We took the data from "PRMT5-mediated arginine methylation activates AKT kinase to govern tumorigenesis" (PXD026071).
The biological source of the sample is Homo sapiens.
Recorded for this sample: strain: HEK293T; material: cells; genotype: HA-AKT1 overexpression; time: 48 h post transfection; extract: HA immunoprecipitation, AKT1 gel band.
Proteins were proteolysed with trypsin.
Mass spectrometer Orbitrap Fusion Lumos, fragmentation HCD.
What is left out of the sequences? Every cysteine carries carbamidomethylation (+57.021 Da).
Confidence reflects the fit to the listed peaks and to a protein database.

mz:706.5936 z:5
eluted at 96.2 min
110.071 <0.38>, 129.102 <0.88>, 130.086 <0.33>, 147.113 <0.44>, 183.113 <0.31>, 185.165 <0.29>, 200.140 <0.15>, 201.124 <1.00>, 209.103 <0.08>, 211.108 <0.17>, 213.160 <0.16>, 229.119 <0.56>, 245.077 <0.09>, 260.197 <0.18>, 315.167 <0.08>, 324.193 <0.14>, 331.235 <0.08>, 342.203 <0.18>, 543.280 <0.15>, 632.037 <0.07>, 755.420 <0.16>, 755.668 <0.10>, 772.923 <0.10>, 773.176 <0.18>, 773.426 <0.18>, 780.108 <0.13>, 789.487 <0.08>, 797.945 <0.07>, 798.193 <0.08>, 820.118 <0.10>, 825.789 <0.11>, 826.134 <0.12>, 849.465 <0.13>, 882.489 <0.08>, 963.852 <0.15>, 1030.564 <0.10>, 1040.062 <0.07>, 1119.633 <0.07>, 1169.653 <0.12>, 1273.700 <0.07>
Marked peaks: Imm-H = 110.07, y1-H2O = 129.10, y1-NH3 = 130.09, y1 = 147.11, int VI-CO = 185.17, int AK = 200.14, a2 = 201.12, int AH = 209.10, b2-H2O = 211.11, int VI = 213.16, b2 = 229.12, int DE = 245.08, y2 = 260.20, int AKD = 315.17, b3-H2O = 324.19, y3 = 331.24, b3 = 342.20, y16^3 = 632.04, b7 = 755.42, y20^3 = 780.11, y7 = 789.49, y21^3 = 825.79, y22^3 = 849.47, y23^3 = 882.49, y25^3 = 963.85, y20^2 = 1169.65, y22^2 = 1273.70
ID: EVIVAKDEVAHTLTENRVLQNSRHPFLTALK
Match probability: 90%
Modified residues: none
Chemical formula: C156H258N46O47
Share of listed intensity explained: 79%
Backbone bonds with an ion: 13 of 30
From protein: RAC-alpha serine/threonine-protein kinase (AKT1, P31749)
Position in protein: 184-214
Measured neutral mass: 3527.932 Da